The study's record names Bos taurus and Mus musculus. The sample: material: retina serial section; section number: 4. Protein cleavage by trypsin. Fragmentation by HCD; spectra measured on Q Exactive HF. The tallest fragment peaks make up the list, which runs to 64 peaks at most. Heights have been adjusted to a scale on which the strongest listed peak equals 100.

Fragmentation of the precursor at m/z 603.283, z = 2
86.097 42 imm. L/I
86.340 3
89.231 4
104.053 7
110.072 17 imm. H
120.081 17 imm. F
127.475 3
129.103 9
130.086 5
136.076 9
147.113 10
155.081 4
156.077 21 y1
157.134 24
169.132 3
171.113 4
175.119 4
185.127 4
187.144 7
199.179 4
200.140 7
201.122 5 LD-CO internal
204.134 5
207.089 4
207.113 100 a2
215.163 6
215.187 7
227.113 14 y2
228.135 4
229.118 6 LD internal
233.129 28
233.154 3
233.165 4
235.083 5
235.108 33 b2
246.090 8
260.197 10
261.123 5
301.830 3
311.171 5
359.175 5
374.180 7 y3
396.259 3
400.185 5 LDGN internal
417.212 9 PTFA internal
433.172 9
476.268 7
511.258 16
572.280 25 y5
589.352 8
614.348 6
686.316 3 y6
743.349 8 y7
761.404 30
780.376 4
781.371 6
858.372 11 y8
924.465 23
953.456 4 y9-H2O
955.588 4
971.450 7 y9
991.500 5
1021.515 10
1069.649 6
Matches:
1. SFLDGNPTFAH | 99%
Modified residues: none; Chemical formula: C55H76N14O17; Calculated monoisotopic mass: 1204.5513 Da; Matched intensity: 49%; Bonds covered: 8 of 10; Source protein: Rod cGMP-specific 3',5'-cyclic phosphodiesterase subunit beta (Pde6b, P23440); Organism: Mus musculus; Order not shown by the fragments: S1-F2, P7-T8